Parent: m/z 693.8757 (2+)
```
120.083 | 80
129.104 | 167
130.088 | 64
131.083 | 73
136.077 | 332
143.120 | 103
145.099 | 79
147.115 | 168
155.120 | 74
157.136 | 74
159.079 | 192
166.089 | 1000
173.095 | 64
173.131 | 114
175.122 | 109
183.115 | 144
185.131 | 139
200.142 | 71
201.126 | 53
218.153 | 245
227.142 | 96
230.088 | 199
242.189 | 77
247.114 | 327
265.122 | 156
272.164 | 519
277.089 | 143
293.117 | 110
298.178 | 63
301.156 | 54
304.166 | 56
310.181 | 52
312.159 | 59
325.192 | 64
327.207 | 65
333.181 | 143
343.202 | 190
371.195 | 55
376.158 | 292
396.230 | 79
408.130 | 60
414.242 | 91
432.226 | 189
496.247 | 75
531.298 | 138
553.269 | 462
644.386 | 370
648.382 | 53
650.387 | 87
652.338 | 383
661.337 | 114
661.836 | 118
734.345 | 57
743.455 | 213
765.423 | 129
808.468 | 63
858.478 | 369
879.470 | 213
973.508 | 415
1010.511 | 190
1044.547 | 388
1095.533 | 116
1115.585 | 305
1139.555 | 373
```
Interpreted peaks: 131.083 (a2); 159.079 (b2); 175.122 (y1); 272.164 (b3); 304.166 (y2); 325.192 (b4-H2O); 327.207 (int ALAA); 343.202 (b4); 371.195 (int LAAD); 396.230 (b5-H2O); 414.242 (b5); 432.226 (y3); 531.298 (y4); 644.386 (y5); 743.455 (y6); 858.478 (y7); 973.508 (y8); 1044.547 (y9); 1115.585 (y10)
Candidate peptides:
- SALAADN(deam)VLVQER | 0.99
Molecular formula: C58H99N17O22
Theoretical neutral mass: 1385.7151 Da
Precursor mass error: +15.7 ppm
Matched intensity: 35%
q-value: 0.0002
From protein: Large ribosomal subunit protein bL20 (rplT, A0AB35FYJ0)
Protein positions: 114-126
Protein's organism: Leuconostoc gelidum
Order not fixed by the main ion series: S1-A2

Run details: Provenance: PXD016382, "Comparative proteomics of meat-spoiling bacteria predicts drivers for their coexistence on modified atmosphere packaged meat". Conditions of this sample: material: bacterial cells; medium: meat simulation medium; time: exponential growth phase. The proteins were cleaved with trypsin. Mass spectrometer: Q Exactive HF-X. Fragmentation method: HCD.